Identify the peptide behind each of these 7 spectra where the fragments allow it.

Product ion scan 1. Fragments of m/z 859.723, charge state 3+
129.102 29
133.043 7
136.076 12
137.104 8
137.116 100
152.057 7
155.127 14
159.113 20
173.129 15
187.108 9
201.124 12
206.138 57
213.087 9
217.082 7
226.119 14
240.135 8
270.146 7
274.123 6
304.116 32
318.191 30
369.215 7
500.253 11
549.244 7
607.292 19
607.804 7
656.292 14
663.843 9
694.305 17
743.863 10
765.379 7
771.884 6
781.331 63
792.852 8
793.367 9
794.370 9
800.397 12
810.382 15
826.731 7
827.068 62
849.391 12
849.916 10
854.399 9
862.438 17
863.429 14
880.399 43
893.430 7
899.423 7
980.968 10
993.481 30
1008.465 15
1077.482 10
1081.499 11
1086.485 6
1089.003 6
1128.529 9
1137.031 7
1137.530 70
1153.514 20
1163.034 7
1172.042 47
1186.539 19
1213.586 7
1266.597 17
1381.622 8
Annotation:
155.127,y1+
318.191,y2+
694.305,y5+
781.331,y6+
880.399,y7+
993.481,y8+
1153.514,y9+
1266.597,y10+
1381.622,y11+
980.968,y16++
1089.003,y18++
1137.530,y19++
304.116,b2+
854.399,b7+
549.244,b9++
656.292,b11++
792.852,b13++
849.391,b14++
137.116,y1-H2O+
1128.529,y19-H2O++
1172.042,y20-H3PO4++
206.138,b2-H3PO4+
500.253,b9-H3PO4++
1213.586,b11-H3PO4+
663.843,b12-H3PO4++
743.863,b13-H3PO4++
800.397,b14-H3PO4++
1081.499,b19-H3PO4++
1163.034,b20-H3PO4++
827.068,precursor-H3PO4+++
159.113,internal VS-CO
187.108,internal VS
217.082,internal SE
274.123,internal LC(+57.02)
133.043,immonium C(cam)
136.076,immonium Y
793.367,b13++ M+1
Top candidate: K(+8.01)S(+79.97)PSEAR(+10.01)QDVDLC(+57.02)LVSSC(+57.02)EYK(+8.01)
Est. probability: 0.98
Runners-up: none found

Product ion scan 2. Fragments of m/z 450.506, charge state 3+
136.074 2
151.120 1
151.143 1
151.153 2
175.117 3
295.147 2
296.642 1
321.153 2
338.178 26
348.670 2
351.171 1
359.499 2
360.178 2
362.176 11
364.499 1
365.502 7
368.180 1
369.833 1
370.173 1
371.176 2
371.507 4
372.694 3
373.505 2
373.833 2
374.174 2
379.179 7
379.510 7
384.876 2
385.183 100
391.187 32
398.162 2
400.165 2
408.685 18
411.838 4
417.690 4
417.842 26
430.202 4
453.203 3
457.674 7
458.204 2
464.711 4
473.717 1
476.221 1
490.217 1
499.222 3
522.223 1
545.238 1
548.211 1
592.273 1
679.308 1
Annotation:
175.117,y1+
338.178,y2+
453.203,y3+
348.670,y5++
430.202,y6++
321.153,y2-NH3+
592.273,y4-NH3+
296.642,y4-NH3++
679.308,y5-NH3+
464.711,y7-H3PO4++
400.165,b6-H3PO4++
457.674,b7-H3PO4++
417.842,precursor-H3PO4+++
522.223,internal YSRD
136.074,immonium Y
Top candidate: S(+79.97)RS(+79.97)YSRDYR
Est. probability: 0.95
Runners-up: none found

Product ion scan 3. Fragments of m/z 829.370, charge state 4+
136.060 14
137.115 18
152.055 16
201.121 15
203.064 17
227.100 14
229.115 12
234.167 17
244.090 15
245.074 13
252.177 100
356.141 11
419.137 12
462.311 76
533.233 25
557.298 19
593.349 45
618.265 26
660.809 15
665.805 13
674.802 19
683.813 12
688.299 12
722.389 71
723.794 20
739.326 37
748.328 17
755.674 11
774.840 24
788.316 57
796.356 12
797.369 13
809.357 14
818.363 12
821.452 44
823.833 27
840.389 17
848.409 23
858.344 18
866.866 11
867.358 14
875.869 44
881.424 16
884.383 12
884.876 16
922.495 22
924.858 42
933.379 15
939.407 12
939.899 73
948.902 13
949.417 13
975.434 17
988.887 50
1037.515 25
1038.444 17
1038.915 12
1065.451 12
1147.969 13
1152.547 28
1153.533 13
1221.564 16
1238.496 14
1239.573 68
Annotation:
252.177,y2+
462.311,y4+
593.349,y5+
722.389,y6+
821.452,y7+
922.495,y8+
1037.515,y9+
1152.547,y10+
1239.573,y11+
1065.451,b8+
533.233,b8++
723.794,b11++
788.316,b12++
823.833,b13++
867.358,b14++
924.858,b15++
988.887,b16++
137.115,y1-H2O+
234.167,y2-H2O+
1221.564,y11-H2O+
618.265,b10-H3PO4++
674.802,b11-H3PO4++
739.326,b12-H3PO4++
774.840,b13-H3PO4++
818.363,b14-H3PO4++
858.344,b14-H2O++
875.869,b15-H3PO4++
939.899,b16-H3PO4++
1147.969,b20-H3PO4++
1238.496,b21-H2O++
201.121,internal TV
203.064,internal SD
229.115,internal VE
244.090,internal DQ
245.074,internal ED
419.137,internal SDDT
1153.533,y10+ M+1
Top candidate: R(+10.01)TR(+10.01)EEEEDS(+79.97)TIEASDQVSDDTVEMPLPK(+8.01)
Est. probability: 0.80
Runners-up: R(+10.01)TR(+10.01)EEEEDST(+79.97)IEASDQVSDDTVEMPLPK(+8.01), probability 0.15
The peaks do not settle the modification site.

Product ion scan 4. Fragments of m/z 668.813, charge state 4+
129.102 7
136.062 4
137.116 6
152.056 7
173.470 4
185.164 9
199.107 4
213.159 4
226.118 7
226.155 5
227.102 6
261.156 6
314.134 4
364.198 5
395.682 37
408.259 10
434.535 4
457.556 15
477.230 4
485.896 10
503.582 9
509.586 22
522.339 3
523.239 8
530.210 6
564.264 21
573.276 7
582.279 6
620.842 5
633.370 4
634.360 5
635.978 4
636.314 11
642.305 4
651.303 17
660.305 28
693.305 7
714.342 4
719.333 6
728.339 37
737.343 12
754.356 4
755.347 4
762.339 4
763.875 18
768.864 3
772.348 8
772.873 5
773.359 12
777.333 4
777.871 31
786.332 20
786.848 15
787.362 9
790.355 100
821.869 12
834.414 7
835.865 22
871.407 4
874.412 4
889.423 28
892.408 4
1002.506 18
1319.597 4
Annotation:
261.156,y2+
477.230,y4+
564.264,y5+
693.305,y6+
790.355,y7+
395.682,y7++
889.423,y8+
1002.506,y9+
755.347,y14++
523.239,b4+
582.279,b10++
786.332,b14++
835.865,b15++
892.408,b16++
129.102,y1-H2O+
772.348,y7-H2O+
871.407,y8-H2O+
573.276,b10-H2O++
1319.597,b12-H3PO4+
737.343,b14-H3PO4++
777.333,b14-H2O++
185.164,internal VI-CO
199.107,internal PE-CO
213.159,internal VI
227.102,internal PE
314.134,internal PES
530.210,internal PESSE
Top candidate: HRNDHLTSTTSS(+79.97)PGVIVPESSENK
Est. probability: 0.65
Runners-up: HRNDHLTSTTS(+79.97)SPGVIVPESSENK, probability 0.15; HRNDHLTS(+79.97)TTSSPGVIVPESSENK, probability 0.10
The peaks do not settle the modification site.

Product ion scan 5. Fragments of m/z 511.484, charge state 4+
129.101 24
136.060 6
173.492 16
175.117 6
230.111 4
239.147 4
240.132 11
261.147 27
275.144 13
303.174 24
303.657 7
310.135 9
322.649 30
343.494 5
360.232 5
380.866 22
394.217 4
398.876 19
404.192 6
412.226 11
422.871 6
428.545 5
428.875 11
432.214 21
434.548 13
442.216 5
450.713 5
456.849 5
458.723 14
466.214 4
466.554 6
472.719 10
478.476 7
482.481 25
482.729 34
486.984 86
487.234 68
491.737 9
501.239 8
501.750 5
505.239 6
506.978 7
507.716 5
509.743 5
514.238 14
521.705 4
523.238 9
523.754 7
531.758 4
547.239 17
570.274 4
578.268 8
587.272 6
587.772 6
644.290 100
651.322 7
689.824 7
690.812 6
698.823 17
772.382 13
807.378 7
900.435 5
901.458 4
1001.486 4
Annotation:
175.117,y1+
303.174,y2+
432.214,y3+
547.239,y4+
644.290,y5+
322.649,y5++
772.382,y6+
900.435,y7+
1001.486,y8+
501.239,y8++
698.823,y12++
466.214,y12+++
521.705,b9++
442.216,y7-NH3++
689.824,y12-H2O++
412.226,b4-H3PO4+
275.144,b5-H3PO4++
303.657,b6-H3PO4++
807.378,b8-H3PO4+
404.192,b8-H3PO4++
472.719,b9-H3PO4++
523.238,b10-H3PO4++
587.272,b11-H3PO4++
651.322,b12-H3PO4++
486.984,precursor-H3PO4++++
506.978,precursor-H2O++++
230.111,internal TQ
466.554,y12+++ M+1
487.234,precursor-H3PO4++++ M+1
501.750,y8++ M+1
587.772,b11-H3PO4++ M+1
Top candidate: RSVS(+79.97)HGSNHTQKPDEQR
Est. probability: 0.55
Runners-up: RS(+79.97)VSHGSNHTQKPDEQR, probability 0.40
The peaks do not settle the modification site.

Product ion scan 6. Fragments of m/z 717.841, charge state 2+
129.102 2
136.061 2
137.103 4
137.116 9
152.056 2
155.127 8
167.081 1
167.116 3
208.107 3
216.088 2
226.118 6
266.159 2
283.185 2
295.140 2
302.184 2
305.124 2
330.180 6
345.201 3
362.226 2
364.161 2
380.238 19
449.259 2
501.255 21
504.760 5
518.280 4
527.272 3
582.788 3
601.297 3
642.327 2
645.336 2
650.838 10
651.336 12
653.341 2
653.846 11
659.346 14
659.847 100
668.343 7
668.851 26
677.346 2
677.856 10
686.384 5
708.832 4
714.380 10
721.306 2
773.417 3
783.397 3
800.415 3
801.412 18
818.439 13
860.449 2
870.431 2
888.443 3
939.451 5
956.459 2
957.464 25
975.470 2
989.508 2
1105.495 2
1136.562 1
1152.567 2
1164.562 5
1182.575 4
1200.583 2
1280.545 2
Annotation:
155.127,y1+
283.185,y2+
380.238,y3+
721.306,y6+
1105.495,y10+
330.180,b2+
601.297,b5+
714.380,b6+
801.412,b7+
888.443,b8+
1280.545,b11+
137.116,y1-H2O+
266.159,y2-NH3+
362.226,y3-H2O+
449.259,y4-H3PO4+
783.397,b7-H2O+
870.431,b8-H2O+
957.464,b9-H3PO4+
1182.575,b11-H3PO4+
302.184,a2+
686.384,a6+
773.417,a7+
860.449,a8+
668.851,precursor-H3PO4++
708.832,precursor-H2O++
Top candidate: R(+10.01)YPSSISSS(+79.97)PQK(+8.01)
Est. probability: 0.98
Runners-up: none found

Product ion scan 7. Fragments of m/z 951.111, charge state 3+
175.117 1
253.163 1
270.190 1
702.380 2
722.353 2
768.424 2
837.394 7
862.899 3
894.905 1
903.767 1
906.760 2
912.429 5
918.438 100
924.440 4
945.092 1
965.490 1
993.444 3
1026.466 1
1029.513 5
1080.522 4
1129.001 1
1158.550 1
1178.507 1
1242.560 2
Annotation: none
Top candidate: none found

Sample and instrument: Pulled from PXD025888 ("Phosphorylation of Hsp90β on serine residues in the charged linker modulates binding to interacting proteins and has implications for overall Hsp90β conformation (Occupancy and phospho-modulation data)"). The sample derives from Homo sapiens. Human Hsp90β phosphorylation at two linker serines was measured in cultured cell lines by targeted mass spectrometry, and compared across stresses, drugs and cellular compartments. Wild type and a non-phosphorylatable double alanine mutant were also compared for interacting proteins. For these measurements the instrument was Orbitrap Fusion.